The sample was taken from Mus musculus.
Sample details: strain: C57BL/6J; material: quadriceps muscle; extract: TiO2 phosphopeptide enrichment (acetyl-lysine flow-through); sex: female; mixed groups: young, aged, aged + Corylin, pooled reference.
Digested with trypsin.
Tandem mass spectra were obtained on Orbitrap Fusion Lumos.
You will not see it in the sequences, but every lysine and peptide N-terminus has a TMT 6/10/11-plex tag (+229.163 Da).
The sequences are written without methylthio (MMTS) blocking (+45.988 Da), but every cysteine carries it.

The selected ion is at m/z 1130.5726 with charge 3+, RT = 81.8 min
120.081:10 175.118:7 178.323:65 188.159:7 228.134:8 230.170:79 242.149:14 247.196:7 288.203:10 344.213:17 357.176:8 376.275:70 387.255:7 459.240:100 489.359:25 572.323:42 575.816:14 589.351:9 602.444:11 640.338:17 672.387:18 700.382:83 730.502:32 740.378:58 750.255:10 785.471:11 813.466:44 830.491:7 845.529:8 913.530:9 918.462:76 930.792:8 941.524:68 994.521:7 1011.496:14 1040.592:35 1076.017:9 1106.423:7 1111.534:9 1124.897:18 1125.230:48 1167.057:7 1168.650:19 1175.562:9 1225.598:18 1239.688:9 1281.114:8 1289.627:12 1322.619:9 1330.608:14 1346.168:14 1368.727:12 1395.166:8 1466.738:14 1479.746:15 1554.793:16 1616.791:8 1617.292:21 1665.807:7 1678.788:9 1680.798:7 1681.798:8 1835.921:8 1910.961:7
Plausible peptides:
- NDLQLQVQAEADGLADAEERCDQLIK (prob. 0.99)
Formula: C136[13C]8H239N37[15N]2O50S2 | Precursor mass error: -1.4 ppm | Bond coverage: 21 of 25 | Protein match: Myosin-4 (Myh4, Q5SX39) | Location: 889-914 | Organism: Mus musculus | Order not fixed by the main ion series: A11-D12, G13-L14, A15-D16, A17-E18
Ion assignments:
m/z 376.28: y1
m/z 489.36: y2
m/z 602.44: y3
m/z 730.50: y4
m/z 845.53: y5
m/z 994.52: y6
m/z 575.82: y7++
m/z 640.34: y8++
m/z 1479.75: y10
m/z 740.38: y10++
m/z 1665.81: y12
m/z 1835.92: y14
m/z 918.46: y14++
m/z 1011.50: y16++
m/z 1076.02: y17++
m/z 1111.53: y18++
m/z 1175.56: y19++
m/z 344.21: b1
m/z 459.24: b2
m/z 572.32: b3
m/z 700.38: b4
m/z 813.47: b5
m/z 941.52: b6
m/z 1040.59: b7
m/z 1168.65: b8
m/z 1239.69: b9
m/z 1368.73: b10
m/z 1554.79: b12
m/z 1910.96: b16
m/z 1330.61: b22++
m/z 1167.06: y19-NH3++
m/z 672.39: a4
m/z 785.47: a5
m/z 913.53: a6
m/z 1124.90: p-NH3+++
m/z 228.13: internal-QV
m/z 242.15: internal-LQ
m/z 357.18: internal-DLQ
m/z 230.17: tag ion
m/z 1125.23: p-NH3+++ M+1